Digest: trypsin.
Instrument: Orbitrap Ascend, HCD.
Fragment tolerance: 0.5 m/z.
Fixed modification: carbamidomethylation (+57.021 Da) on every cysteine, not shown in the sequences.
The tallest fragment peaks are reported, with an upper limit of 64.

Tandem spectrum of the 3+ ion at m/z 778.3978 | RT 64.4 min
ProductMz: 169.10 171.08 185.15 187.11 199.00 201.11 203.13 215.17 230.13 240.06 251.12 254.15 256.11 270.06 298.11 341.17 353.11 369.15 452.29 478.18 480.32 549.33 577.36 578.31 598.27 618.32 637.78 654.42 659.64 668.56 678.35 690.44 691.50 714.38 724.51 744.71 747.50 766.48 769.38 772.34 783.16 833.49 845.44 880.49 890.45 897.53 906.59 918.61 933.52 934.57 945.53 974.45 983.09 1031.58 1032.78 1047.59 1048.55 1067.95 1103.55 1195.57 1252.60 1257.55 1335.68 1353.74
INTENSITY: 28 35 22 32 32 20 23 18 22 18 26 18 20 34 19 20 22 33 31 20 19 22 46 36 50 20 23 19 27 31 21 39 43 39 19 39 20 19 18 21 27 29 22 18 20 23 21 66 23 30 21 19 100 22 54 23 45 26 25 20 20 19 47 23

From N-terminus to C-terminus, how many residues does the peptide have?
Its length is 21 residues.

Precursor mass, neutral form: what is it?
By the relation M = (m/z − 1.00728) × 3, M is 2332.172 Da.

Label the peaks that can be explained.
171.08  a2
185.15  y3^2+ or b4^2+
199.00  b2
256.11  y2
270.06  b3
341.17  a4
369.15  y3 or b4
618.32  y10^2+
744.71  y20^3+
769.38  b8
772.34  precursor-H2O^3+
783.16  y13^2+
833.49  y14^2+
890.45  y15^2+
918.61  y16^2+ or b17^2+
983.09  y17^2+ or b18^2+
1032.78  y18^2+
1067.95  y19^2+

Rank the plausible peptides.
TPAVEGLTEAEEEELR(+10)AELTK(+8) (99%)

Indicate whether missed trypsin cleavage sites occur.
Missed sites: 0.

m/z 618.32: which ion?
Peak m/z 618.32 -> y10^2+: the last 10 residues (EEELRAELTK), charge 2+.

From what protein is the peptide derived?
Tumor protein D54 (TPD52L2, O43399), residues 35 to 55.

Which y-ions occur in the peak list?
y2, y10, y13, y14, y15, y18, y19 and y20.